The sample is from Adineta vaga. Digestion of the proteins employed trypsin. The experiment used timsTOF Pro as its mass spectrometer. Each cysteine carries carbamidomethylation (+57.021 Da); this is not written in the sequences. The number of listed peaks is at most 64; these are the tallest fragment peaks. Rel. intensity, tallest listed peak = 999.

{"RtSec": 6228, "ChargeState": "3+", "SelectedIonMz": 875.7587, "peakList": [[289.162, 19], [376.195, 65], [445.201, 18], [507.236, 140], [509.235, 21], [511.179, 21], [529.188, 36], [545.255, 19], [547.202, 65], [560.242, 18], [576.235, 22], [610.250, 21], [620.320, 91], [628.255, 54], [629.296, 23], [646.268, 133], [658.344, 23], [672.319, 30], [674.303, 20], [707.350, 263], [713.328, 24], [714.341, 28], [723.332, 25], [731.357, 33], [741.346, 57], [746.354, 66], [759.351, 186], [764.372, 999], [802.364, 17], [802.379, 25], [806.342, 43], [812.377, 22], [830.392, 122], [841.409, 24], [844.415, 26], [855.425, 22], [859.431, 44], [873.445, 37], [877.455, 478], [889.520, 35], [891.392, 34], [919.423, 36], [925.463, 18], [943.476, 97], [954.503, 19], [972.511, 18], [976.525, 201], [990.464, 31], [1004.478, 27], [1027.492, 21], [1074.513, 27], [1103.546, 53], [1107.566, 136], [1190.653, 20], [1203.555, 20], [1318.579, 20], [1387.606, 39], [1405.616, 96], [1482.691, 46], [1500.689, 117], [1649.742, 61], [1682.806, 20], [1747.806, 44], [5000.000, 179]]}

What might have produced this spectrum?
GDSTGEVIALMEDSLMVLGSLMSNR
Reliability: firm, 99%

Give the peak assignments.
289.162: y(2), 376.195: y(3), 507.236: y(4), 529.188: b(6)-H2O, 547.202: b(6), 620.320: y(5), 628.255: b(7)-H2O, 646.268: b(7), 707.350: y(6), 731.357: a(8), 741.346: b(8)-H2O, 746.354: y(7)-H2O, 759.351: b(8), 764.372: y(7), 812.377: b(9)-H2O, 830.392: b(9), 877.455: y(8), 925.463: b(10)-H2O, 943.476: b(10), 976.525: y(9), 1074.513: b(11), 1107.566: y(10), 1203.555: b(12), 1318.579: b(13), 1387.606: b(14)-H2O, 1405.616: b(14), 1500.689: b(15)-H2O, 1649.742: b(16), 1682.806: y(15)

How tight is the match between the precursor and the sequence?
The error is +1.8 ppm, given a calculated m/z of 875.7571.

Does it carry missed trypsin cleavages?
None.